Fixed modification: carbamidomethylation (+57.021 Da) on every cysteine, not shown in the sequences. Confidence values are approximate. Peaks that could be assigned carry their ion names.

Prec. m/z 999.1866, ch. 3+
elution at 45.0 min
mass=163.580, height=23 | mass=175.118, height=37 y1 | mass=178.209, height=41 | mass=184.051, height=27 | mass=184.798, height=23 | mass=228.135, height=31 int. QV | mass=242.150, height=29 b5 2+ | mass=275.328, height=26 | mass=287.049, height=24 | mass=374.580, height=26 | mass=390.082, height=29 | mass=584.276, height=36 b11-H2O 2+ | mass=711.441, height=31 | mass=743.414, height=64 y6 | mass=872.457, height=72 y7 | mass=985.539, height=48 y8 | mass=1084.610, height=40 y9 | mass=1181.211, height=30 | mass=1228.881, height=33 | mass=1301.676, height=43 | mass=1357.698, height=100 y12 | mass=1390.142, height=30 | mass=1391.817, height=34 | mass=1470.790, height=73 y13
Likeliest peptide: SGLKPM[+15.9949]DNPQTIQVIGSEVIEQQQAIR - probable
Modifications: oxidation on M6
Elemental formula: C127H215N37O44S
Intensity explained: 56%
Cleavages seen: 8 of 26
Taxon: Flavobacterium johnsoniae
Stretches of unproven order: S1-P5, M6-V14, G16-E18, Q22-I26

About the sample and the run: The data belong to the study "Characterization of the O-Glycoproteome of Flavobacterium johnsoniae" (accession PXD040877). The sample was prepared from Flavobacterium johnsoniae UW101. Sample details: strain: UW101; extract: SDS-PAGE gel bands, trypsin digest. Protease: trypsin. Analysis was carried out on Orbitrap Fusion Lumos.